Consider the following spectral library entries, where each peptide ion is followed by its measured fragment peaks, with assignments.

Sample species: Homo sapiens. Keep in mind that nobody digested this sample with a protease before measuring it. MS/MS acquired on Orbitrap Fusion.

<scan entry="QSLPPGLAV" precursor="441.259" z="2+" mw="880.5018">
<mz_array>84.044 86.096 101.071 118.086 126.055 138.128 143.118 155.082 157.134 167.118 171.113 173.485 180.077 185.129 189.124 195.113 198.087 216.098 228.179 240.171 242.150 252.135 268.166 269.161 293.161 311.172 329.182 337.224 339.203 346.177 360.684 365.219 373.714 382.246 383.221 396.224 408.226 408.261 423.250 426.236 431.736 436.256 453.344 456.282 465.246 493.278 534.303 552.315 553.334 562.299 580.229 580.310 647.387 665.399 675.383 693.393 696.374 736.436 746.418 764.430 837.443 863.500 881.411 881.460</mz_array>
<intensity_array>2 38 2 24 1 2 5 4 2 1 2 2 1 2 32 2 2 3 2 3 1 19 5 2 2 3 4 11 1 2 1 12 2 1 1 2 2 2 1 1 2 7 3 4 1 3 1 3 7 10 1 31 3 13 21 100 1 2 4 55 11 2 5 3</intensity_array>
<label>"imm Q-17" "imm L/I" "a1" "y1" "" "" "" "internal-PG" "internal-LA-28" "internal-PP-28" "y2-18" "" "" "internal-LA" "y2" "internal-PP" "b2-18" "b2" "" "" "internal-GLA" "internal-PPG" "internal-PGL" "" "" "b3-18" "b3" "" "internal-PGLA" "" "" "internal-LPPG" "" "" "" "" "b4-18" "" "" "b4" "" "internal-PPGLA" "" "y5" "" "" "" "a6" "y6" "b6-18" "" "b6" "" "a7" "b7-18" "b7" "" "a8" "b8-18" "b8" "" "" "" ""</label>
</scan>
P(correct): 99%

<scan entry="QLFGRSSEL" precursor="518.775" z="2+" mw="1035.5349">
<mz_array>83.060 84.044 86.096 101.071 102.055 120.081 129.066 132.102 146.580 146.587 146.595 146.603 146.621 146.629 146.637 146.645 149.045 167.055 181.107 187.144 196.145 197.129 214.155 223.064 224.140 225.044 239.095 242.150 243.134 281.052 283.031 299.062 344.172 344.977 359.029 372.192 415.037 429.271 435.711 503.108 535.251 585.317 630.321 636.313 648.332 664.305 672.346 682.315 731.384 741.367 750.380 757.419 759.379 777.388 795.400 821.418 860.426 887.437 888.420 905.446 908.484 1018.533 1036.546 1310.770</mz_array>
<intensity_array>3 5 14 2 3 16 3 8 2 2 3 5 6 5 2 2 6 15 5 5 13 9 7 2 4 2 6 4 3 6 2 73 2 12 8 2 13 2 2 14 3 2 2 2 16 3 2 5 2 2 2 2 7 2 49 6 6 4 24 9 5 100 72 3</intensity_array>
<label>"" "imm E-18" "imm L/I" "a1" "imm E" "imm F" "" "y1" "" "" "" "" "" "" "" "" "" "" "" "" "" "" "a2" "" "b2-18" "" "" "b2" "y2-18" "" "" "" "" "" "" "b3-17" "" "" "" "" "" "b5-17" "y6-18" "" "y6" "" "b6-17" "" "" "" "" "" "b7-17" "y7-18" "y7" "" "" "b8-18" "b8-17" "b8" "y8" "" "parent" ""</label>
</scan>
P(correct): 99%

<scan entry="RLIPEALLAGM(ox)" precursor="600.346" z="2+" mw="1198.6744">
<mz_array>86.095 102.055 110.071 120.081 124.039 129.102 132.102 136.076 159.076 166.053 173.482 188.038 201.123 219.134 223.074 225.171 227.103 253.166 261.045 270.193 294.112 298.140 301.208 308.699 332.713 355.282 383.276 397.250 407.197 489.311 533.324 549.203 552.442 560.981 565.047 565.519 572.970 574.154 578.699 578.878 583.142 609.372 621.630 626.266 632.368 652.413 654.603 663.384 680.409 748.469 765.498 793.493 817.412 832.705 878.582 906.577 925.682 949.620 977.614 1034.634 1035.515 1165.596 1181.675 1199.683</mz_array>
<intensity_array>11 2 2 3 1 3 1 1 11 16 7 2 1 1 26 2 2 2 1 2 16 3 1 2 1 4 11 1 6 2 3 2 2 2 2 2 2 2 4 2 4 15 2 4 2 3 3 3 18 3 15 40 16 4 20 51 2 13 47 27 3 2 9 100</intensity_array>
<label>"imm L/I" "imm E" "" "" "" "" "" "" "y2-64" "y1" "" "" "" "" "y2" "" "internal-PE" "b2-17" "" "b2" "y3" "internal-PEA" "" "" "" "a3" "b3" "b7^2+" "y4" "b9^2+" "" "" "" "" "" "" "" "" "" "" "" "b5" "" "" "" "a6" "" "b6-17" "b6" "" "a7" "b7" "y8" "" "a8" "b8" "" "a9" "b9" "b10" "" "" "" "parent"</label>
</scan>
P(correct): 99%